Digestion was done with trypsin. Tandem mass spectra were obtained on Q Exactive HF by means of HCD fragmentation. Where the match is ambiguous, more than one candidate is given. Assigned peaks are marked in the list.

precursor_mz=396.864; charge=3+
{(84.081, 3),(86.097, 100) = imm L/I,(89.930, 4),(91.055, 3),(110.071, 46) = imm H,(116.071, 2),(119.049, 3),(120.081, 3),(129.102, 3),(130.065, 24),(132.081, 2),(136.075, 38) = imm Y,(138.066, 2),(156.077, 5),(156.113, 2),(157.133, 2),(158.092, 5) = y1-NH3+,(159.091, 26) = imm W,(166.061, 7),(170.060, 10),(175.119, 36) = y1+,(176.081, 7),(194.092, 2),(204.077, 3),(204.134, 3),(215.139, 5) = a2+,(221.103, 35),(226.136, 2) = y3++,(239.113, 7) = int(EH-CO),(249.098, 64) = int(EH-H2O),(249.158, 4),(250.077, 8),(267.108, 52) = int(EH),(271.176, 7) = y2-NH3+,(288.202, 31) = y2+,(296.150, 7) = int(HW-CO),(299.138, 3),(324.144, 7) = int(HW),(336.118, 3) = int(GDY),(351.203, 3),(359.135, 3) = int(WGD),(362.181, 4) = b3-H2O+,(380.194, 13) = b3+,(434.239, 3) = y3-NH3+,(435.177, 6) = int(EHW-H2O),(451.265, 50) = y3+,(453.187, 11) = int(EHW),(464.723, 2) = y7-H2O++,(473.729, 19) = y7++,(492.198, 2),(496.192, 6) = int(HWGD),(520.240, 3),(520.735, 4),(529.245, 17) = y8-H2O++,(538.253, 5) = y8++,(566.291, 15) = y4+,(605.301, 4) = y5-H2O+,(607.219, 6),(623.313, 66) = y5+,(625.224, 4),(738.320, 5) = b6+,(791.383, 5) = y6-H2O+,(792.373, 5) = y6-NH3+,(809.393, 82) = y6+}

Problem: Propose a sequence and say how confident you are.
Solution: LEHWGDYLR (prob. 99%)

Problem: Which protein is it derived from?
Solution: TonB-dependent siderophore receptor (PBR_0438, D8DUF8), residues 112 to 120.